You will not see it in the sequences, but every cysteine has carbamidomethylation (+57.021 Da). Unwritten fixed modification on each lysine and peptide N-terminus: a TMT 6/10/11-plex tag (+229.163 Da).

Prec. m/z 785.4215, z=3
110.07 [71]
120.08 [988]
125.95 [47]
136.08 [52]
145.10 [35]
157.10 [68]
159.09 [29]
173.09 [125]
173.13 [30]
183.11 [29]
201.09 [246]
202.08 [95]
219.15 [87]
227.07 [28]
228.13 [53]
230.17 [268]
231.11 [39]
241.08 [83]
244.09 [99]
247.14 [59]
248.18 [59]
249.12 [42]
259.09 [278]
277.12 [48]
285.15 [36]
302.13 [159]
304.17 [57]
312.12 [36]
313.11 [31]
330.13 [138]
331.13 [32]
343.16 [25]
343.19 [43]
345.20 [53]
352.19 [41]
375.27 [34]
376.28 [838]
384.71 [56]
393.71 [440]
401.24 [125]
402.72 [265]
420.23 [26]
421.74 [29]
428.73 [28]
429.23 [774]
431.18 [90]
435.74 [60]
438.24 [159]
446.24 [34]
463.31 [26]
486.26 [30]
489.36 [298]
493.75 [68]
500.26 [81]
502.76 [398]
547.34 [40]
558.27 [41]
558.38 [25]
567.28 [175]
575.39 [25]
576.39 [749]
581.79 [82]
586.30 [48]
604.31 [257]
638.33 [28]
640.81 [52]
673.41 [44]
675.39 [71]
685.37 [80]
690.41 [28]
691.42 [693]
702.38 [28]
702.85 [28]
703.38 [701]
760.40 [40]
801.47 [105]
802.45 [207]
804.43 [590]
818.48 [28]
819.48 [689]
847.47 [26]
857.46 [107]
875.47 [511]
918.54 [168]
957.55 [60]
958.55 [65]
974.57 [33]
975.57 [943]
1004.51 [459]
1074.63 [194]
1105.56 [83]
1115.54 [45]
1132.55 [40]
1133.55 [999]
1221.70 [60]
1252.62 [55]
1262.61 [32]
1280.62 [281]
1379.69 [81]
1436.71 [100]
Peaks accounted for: 376.28 (y(1) +K); 489.36 (y(2) +L); 576.39 (y(3) +S); 691.42 (y(4) +D); 819.48 (y(5) +Q); 918.54 (y(6) +V); 975.57 (y(7) +G); 1074.63 (y(8) +V); 1221.70 (y(9) +F); 345.20 (b(1) +D); 446.24 (b(2) +T); 604.31 (b(4) +GT); 703.38 (b(5) +V); 804.43 (b(6) +T); 875.47 (b(7) +A); 1004.51 (b(8) +E); 1133.55 (b(9) +E); 1280.62 (b(10) +F); 1379.69 (b(11) +V); 1436.71 (b(12) +G); 558.38 (y(3)-18); 673.41 (y(4)-18); 801.47 (y(5)-18); 802.45 (y(5)-17); 401.24 (y(5)-18^2); 957.55 (y(7)-18); 958.55 (y(7)-17); 586.30 (b(4)-18); 685.37 (b(5)-18); 857.46 (b(7)-18); 1115.54 (b(9)-18); 1262.61 (b(10)-18); 675.39 (a(5)); 847.47 (a(7)); 1105.56 (a(9)); 1252.62 (a(10)); 145.10 (int TA-28); 157.10 (int VG); 173.09 (int TA); 201.09 (int AE); 219.15 (int FV-28); 228.13 (int VQ); 241.08 (int EE-18); 244.09 (int QD); 247.14 (int FV); 249.12 (int EF-28); 259.09 (int EE); 277.12 (int EF); 285.15 (int GVQ); 302.13 (int TAE); 304.17 (int FVG); 312.12 (int AEE-18); 313.11 (int QDS-18); 330.13 (int AEE); 331.13 (int QDS); 343.16 (int VQD); 431.18 (int TAEE); 120.08 (imm F); 230.17 (tag ion)
Peptide candidates:
* DTGTVTAEEFVGVQDSLK, 0.99
Modifications: only the fixed ones; Elemental formula: C97[13C]8H170N22[15N]2O36; Calculated monoisotopic mass: 2353.2419 Da; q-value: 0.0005; Measured neutral mass: 2353.243 Da

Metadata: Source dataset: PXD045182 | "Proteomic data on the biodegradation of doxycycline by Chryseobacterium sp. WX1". Source species: Chryseobacterium sp. P567. Experimental condition: strain: WX1; material: cells; time: 24 h; medium: doxycycline degradation medium. The digestion used trypsin. Instrument used: Orbitrap Exploris 480. Fragmentation used: HCD.